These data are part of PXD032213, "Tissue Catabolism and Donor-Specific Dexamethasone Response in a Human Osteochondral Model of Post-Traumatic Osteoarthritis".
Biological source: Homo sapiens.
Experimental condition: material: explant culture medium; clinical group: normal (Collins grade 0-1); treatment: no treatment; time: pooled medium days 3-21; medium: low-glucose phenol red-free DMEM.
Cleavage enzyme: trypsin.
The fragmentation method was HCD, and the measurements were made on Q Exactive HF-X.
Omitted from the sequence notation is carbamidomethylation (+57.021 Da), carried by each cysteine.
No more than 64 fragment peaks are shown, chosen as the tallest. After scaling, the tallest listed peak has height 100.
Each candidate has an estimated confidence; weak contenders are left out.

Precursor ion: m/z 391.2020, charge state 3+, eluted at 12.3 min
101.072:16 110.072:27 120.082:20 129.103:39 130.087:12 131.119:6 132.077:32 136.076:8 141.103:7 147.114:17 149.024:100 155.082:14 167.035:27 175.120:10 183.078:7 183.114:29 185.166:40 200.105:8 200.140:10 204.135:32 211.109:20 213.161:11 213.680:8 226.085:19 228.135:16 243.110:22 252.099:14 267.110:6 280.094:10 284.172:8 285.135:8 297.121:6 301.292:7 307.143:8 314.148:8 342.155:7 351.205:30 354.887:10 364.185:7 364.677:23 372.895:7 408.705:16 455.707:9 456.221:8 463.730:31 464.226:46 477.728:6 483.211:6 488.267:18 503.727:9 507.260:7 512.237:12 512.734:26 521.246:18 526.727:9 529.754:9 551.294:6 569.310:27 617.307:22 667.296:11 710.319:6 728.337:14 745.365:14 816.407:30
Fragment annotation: 147.114 -> y1 +K, 204.135 -> y2 +G, 351.205 -> y3 +F, 488.267 -> y4 +H, 617.307 -> y5 +E, 745.365 -> y6 +Q, 816.407 -> y7 +A, 408.705 -> y7²⁺, 529.754 -> y9²⁺ +NQ, 228.135 -> b2 +LN, 129.103 -> y1-H2O, 130.087 -> y1-NH3, 728.337 -> y6-NH3, 364.185 -> y6-H2O²⁺, 364.677 -> y6-NH3²⁺, 463.730 -> y8-H2O²⁺, 464.226 -> y8-NH3²⁺, 521.246 -> y9-NH3²⁺, 211.109 -> b2-NH3, 667.296 -> b6-NH3, 200.140 -> a2, 200.105 -> int(QA), 243.110 -> int(NQ), 267.110 -> int(EH), 285.135 -> int(HF), 314.148 -> int(NQA), 342.155 -> int(HFG), 101.072 -> imm Q, 110.072 -> imm H, 120.082 -> imm F
First choice: LNQAQEHFGK
Confidence in the match: firm, 99%
Precursor mass error: +5.1 ppm
Share of listed intensity explained: 52%
Taxon: Homo sapiens
Peptide ends: one end was not made by the enzyme
Residues whose order the peaks leave open: none